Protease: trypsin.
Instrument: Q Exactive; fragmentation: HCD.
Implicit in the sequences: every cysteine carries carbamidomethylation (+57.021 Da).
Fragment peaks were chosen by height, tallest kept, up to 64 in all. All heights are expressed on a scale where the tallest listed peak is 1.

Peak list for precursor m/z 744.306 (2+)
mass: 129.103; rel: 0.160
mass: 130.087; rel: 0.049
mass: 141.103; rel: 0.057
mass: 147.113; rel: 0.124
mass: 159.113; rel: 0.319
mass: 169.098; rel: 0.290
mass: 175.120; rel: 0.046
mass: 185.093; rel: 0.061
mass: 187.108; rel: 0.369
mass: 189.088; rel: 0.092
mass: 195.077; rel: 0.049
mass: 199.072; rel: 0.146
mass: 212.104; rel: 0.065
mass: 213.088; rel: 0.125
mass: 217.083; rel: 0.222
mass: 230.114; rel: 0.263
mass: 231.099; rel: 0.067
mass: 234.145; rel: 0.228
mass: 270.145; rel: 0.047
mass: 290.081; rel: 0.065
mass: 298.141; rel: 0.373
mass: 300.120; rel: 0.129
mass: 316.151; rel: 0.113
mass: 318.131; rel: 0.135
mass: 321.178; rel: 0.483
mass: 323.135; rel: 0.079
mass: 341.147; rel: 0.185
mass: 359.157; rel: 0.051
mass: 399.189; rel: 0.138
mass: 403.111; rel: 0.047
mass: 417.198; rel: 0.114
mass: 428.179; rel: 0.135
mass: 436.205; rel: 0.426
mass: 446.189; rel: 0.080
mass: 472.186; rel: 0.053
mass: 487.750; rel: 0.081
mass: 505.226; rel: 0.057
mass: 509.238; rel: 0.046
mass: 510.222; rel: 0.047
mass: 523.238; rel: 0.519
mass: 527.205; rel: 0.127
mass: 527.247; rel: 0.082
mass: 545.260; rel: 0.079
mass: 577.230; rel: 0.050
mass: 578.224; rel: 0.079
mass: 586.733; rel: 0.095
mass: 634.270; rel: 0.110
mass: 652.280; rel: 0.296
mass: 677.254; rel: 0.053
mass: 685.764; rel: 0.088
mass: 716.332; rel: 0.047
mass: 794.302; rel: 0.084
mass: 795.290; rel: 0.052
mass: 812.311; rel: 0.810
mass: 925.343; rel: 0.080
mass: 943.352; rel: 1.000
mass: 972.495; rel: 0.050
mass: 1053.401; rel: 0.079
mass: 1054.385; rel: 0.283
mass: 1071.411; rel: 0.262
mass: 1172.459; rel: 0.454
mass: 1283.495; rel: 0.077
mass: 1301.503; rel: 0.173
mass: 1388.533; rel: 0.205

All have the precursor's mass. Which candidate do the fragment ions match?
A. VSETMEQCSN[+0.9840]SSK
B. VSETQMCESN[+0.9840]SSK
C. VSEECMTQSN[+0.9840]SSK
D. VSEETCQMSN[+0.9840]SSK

The answer is VSETQMCESN[+0.9840]SSK, option B.

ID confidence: 0.99
Peak labels: 943.352 y8; 812.311 y7; 523.238 y5; 321.178 y3; 1172.459 y10; 436.205 y4; 298.141 b3-H2O; 187.108 b2; 159.113 a2; 652.280 y6; 169.098 b2-H2O; 1054.385 y9-NH3; 230.114 int. TQ; 1071.411 y9; 234.145 y2; 217.083 int. SE; 1388.533 y12; 341.147 int. ETQ-H2O; 1301.503 y11; 129.103 y1-H2O; 199.072 int. SE-H2O; 399.189 b4-H2O; 318.131 y6-NH3 2+; 527.205 y9-H2O 2+; 213.088 int. ET-H2O; 147.113 y1; 417.198 b4; 316.151 b3; 634.270 y6-H2O; 586.733 y10 2+; 189.088 int. SE-CO; 685.764 y12-H2O 2+; 794.302 y7-H2O; 527.247 b5-H2O; 446.189 int. SETQ; 925.343 y8-H2O; 578.224 y10-NH3 2+; 1053.401 y9-H2O; 545.260 b5; 1283.495 y11-H2O; 231.099 int. ET; 212.104 int. TQ-H2O; 290.081 int. CE; 505.226 y5-H2O; 795.290 y7-NH3; 359.157 int. ETQ; 130.087 y1-NH3